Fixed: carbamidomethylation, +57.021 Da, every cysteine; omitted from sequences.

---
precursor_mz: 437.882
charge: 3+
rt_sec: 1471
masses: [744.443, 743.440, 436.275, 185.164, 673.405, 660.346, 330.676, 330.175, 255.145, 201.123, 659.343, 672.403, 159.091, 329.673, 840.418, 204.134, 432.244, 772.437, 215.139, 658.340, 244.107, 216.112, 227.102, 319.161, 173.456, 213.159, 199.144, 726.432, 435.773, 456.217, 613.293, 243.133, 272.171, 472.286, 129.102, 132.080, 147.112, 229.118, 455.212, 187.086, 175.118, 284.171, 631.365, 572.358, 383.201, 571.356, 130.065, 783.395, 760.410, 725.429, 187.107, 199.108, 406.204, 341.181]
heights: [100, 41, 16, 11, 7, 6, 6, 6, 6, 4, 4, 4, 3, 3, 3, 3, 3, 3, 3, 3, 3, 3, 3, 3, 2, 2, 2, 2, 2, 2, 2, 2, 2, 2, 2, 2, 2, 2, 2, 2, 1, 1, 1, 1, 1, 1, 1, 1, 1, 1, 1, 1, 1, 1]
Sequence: VEGWGGIEEAHK (90%)
Modified residues: none; Chemical formula: C58H86N16O19; Theoretical neutral mass: 1310.6255 Da; Share of listed intensity explained: 8%; Bond coverage: 6 of 11; Measured neutral mass: 1310.624 Da; Stretches of unproven order: V1-E2, G3-W4, G6-I7, E8-A10
Assignments: 147.112: y1, 284.171: y2, 613.293: y5, 783.395: y7, 840.418: y8, 229.118: b2, 129.102: y1-H2O, 383.201: y7-H2O²⁺, 201.123: a2, 159.091: W immonium

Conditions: The enzyme used for digestion was trypsin. The mass spectrometer used was Orbitrap Fusion, with HCD as the fragmentation method.